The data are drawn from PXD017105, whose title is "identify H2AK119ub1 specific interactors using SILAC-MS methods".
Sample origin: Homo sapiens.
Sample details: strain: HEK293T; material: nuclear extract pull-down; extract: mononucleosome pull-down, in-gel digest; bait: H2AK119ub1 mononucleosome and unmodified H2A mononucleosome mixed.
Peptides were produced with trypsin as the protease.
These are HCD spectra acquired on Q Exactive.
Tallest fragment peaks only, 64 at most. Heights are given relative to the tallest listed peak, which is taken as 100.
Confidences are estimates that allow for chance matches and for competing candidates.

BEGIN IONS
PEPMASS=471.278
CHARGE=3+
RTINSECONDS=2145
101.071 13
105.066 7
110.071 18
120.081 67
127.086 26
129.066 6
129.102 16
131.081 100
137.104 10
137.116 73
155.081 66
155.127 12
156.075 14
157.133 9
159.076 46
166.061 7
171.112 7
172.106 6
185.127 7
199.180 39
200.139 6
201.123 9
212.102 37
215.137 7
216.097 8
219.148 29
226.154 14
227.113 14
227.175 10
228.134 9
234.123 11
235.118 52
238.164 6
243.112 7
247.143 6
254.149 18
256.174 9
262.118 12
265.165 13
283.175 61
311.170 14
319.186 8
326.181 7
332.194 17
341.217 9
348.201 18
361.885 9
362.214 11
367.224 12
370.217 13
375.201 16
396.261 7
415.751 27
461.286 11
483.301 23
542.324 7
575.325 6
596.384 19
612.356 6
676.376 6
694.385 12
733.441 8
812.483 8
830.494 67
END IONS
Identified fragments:
- 155.127: y1 +K[Label:13C(6)15N(2)]
- 256.174: y2 +T
- 370.217: y3 +N
- 483.301: y4 +I
- 596.384: y5 +I
- 733.441: y6 +H
- 367.224: y6²⁺
- 830.494: y7 +P
- 415.751: y7²⁺
- 542.324: y10²⁺ +PGV
- 159.076: b2 +SA
- 137.116: y1-H2O
- 238.164: y2-H2O
- 812.483: y7-H2O
- 254.149: b3-H2O
- 311.170: b4-H2O
- 131.081: a2
- 212.102: GPG internal
- 341.217: IIN internal
- 348.201: PHI internal
- 461.286: PHII internal
- 575.325: PHIIN internal
- 676.376: PHIINT internal
- 110.071: imm H
Putative peptide: SALGPGVPHIINTK[Label:13C(6)15N(2)], very high
Mods: a heavy SILAC label on K14 | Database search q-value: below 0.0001 | Neutral mass: 1410.812 Da | Residues whose order the peaks leave open: S1-A2, L3-G4, P5-V7